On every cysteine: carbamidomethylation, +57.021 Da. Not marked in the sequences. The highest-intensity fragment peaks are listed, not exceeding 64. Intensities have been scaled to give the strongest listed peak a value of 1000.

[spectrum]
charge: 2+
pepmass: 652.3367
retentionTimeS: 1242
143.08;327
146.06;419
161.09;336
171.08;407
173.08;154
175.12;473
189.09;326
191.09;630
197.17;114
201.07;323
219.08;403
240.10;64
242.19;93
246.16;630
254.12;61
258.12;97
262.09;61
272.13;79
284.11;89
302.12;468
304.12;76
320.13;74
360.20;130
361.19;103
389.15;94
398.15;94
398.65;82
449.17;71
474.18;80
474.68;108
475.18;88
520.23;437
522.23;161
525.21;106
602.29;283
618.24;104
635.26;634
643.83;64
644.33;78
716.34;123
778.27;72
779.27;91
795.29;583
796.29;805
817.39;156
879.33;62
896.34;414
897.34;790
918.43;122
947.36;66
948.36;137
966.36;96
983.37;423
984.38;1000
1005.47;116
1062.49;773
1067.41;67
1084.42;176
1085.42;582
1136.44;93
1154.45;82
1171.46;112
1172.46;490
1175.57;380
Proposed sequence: KLGSTTNPSNER (0.99)
Calculated monoisotopic mass: 1302.6528 Da
Error: +4.6 ppm
Intensity explained: 16%
Cleavages seen: 8 of 11
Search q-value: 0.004
Neutral mass: 1302.659 Da
Residues whose order the peaks leave open: P8-E11
What each peak is: 175.12 -> y(1) +R; 602.29 -> y(5); 716.34 -> y(6) +N; 817.39 -> y(7) +T; 918.43 -> y(8) +T; 1005.47 -> y(9) +S; 1062.49 -> y(10) +G; 1175.57 -> y(11) +L; 242.19 -> b(2) +KL; 643.83 -> precursor-NH3++; 644.33 -> precursor-NH3++ isotope

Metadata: The sample material stems from Bombyx mori. Sample details: material: whole animal; time: egg, freshly laid (white); stage: egg. Digestion of the proteins employed trypsin. Instrument: Orbitrap Exploris 480; fragmentation: HCD.